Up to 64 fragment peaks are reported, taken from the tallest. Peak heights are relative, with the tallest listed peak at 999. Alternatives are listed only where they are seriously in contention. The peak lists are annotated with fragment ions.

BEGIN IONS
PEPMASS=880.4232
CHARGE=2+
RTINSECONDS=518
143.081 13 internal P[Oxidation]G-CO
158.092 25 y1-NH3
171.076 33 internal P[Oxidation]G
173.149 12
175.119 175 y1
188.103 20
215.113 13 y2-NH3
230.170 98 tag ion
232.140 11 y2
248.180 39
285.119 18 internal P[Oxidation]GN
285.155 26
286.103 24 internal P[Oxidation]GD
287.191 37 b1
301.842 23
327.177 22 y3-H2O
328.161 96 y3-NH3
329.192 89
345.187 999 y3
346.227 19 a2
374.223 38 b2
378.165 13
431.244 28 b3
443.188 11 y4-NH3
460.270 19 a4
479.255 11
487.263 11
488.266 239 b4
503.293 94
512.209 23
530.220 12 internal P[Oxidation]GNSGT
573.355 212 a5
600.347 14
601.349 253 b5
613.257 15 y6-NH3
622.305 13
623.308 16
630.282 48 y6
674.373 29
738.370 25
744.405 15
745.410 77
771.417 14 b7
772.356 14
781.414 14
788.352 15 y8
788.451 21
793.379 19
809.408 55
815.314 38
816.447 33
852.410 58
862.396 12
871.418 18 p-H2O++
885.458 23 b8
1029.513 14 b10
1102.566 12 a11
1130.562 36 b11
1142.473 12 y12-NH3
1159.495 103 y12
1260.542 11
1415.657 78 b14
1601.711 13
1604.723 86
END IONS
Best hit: [TMT6plex]-GSGGIP[Oxidation]GNSGTP[Oxidation]GDP[Oxidation]GR
Estimated confidence: likely, 75%

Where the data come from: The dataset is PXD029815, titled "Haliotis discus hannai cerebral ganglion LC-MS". Organism of origin: Haliotis discus hannai. Recorded for this sample: run type: fraction series; material: cerebral ganglion; time of day: 00:00 (group D) and 12:00 (group L) mixed in TMT set. The enzyme used for digestion was trypsin. The spectra come from LTQ FT, and fragmentation was by HCD.